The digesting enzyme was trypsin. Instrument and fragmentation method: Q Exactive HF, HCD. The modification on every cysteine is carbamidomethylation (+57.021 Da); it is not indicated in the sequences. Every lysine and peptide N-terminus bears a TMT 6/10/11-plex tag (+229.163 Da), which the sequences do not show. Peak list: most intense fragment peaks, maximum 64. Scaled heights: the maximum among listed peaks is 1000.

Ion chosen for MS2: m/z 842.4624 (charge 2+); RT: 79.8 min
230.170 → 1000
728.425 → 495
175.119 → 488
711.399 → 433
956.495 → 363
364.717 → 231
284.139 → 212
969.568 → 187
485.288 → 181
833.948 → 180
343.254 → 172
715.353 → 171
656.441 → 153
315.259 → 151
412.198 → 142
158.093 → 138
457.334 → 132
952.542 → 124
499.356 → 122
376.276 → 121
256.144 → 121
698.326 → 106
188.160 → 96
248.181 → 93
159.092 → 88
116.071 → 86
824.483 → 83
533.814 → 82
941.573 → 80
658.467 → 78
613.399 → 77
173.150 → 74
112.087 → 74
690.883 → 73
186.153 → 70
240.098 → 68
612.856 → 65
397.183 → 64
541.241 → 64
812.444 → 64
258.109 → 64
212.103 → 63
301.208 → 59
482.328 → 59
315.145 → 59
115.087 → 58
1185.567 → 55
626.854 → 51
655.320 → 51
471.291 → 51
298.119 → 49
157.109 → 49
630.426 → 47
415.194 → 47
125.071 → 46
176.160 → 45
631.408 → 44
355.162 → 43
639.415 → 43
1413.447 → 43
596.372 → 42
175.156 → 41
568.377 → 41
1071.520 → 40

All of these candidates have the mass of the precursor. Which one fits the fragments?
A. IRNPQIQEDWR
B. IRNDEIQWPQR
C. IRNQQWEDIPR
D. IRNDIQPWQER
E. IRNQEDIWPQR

Choice D (IRNDIQPWQER). Tally of matched b and y ions: 6 for A, 8 for B, 6 for C, 14 for D and 6 for E.

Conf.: 99%
Peak identities:
230.17 cleaved tag
728.43 b4+
175.12 y1+
711.40 b4-NH3+
956.50 y7+
284.14 internal PW
969.57 b6+
485.29 b6++
833.95 precursor-NH3++
343.25 b1+
715.35 y5+
315.26 a1+
412.20 internal QPW
158.09 y1-NH3+
952.54 b6-NH3+
499.36 b2+
256.14 internal PW-CO
698.33 y5-NH3+
159.09 imm W
824.48 b5-NH3+
533.81 b7++
941.57 a6+
613.40 b3+
112.09 imm R-NH3
690.88 b9++
240.10 internal QE-H2O
541.24 internal PWQE
258.11 internal QE
482.33 b2-NH3+
315.15 internal WQ
1185.57 y9+
626.85 b8++
157.11 y1-H2O+
415.19 y3-NH3+
596.37 b3-NH3+
1071.52 y8+